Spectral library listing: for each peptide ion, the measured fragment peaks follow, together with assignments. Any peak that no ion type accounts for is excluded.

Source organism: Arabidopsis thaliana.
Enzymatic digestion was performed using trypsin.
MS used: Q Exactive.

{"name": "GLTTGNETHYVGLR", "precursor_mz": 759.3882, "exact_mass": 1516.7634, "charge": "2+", "mzs": [143.118, 171.113, 175.120, 254.149, 272.160, 345.225, 355.196, 444.293, 527.253, 544.776, 573.289, 607.358, 615.301, 623.814, 665.327, 674.337, 744.418, 750.378, 845.465, 974.500, 1074.484, 1088.544, 1145.571, 1173.542, 1246.620, 1347.652], "intensities": [385, 347, 263, 135, 162, 497, 138, 339, 95, 104, 319, 505, 187, 695, 203, 999, 540, 689, 562, 391, 123, 414, 922, 135, 781, 439], "ion": ["a2", "b2", "y1", "b3-H2O", "b3", "y3", "b4-H2O", "y4", "b6-NH3", "y9++", "y10++", "y5", "y11-NH3++", "y11++", "y12-H2O++", "y12++", "y6", "prec-H2O++", "y7", "y8", "b10", "y9", "y10", "b11", "y11", "y12"]}
Match confidence: 99%

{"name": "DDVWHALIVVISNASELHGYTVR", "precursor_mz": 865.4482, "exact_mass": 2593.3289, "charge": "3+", "mzs": [159.090, 175.118, 201.122, 213.159, 330.127, 366.689, 525.275, 531.268, 574.803, 595.316, 623.809, 625.269, 653.261, 667.327, 723.864, 724.291, 732.374, 755.736, 767.400, 773.397, 822.932, 837.382, 845.454, 859.434, 879.478, 936.023, 950.466, 974.494, 1040.063, 1049.535, 1061.529, 1132.569, 1148.606, 1246.611, 1261.682, 1333.639, 1446.722], "intensities": [342, 211, 192, 151, 226, 268, 216, 196, 216, 614, 165, 162, 448, 437, 248, 503, 817, 254, 214, 292, 287, 676, 419, 479, 242, 227, 762, 281, 489, 947, 916, 459, 684, 529, 200, 999, 492], "ion": ["immonium W", "y1", "internal IS", "internal IV", "b3", "y6++", "b9++", "y9++", "b10++", "y5", "y11++", "a5", "b5", "y12++", "y13++", "b6", "y6", "y20+++", "b14++", "y14++", "y15++", "b7", "y7", "prec-H2O+++", "y16++", "y17++", "b8", "y8", "y19++", "b9", "y9", "y10", "b10", "y11", "b11", "y12", "y13"]}
Match confidence: 99%

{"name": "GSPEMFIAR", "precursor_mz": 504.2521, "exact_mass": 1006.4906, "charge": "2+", "mzs": [175.118, 246.155, 358.142, 359.240, 432.225, 506.309, 637.347, 766.389, 863.441], "intensities": [238, 73, 81, 128, 701, 469, 999, 748, 272], "ion": ["y1", "y2", "internal PEM", "y3", "y7++", "y4", "y5", "y6", "y7"]}
Match confidence: 99%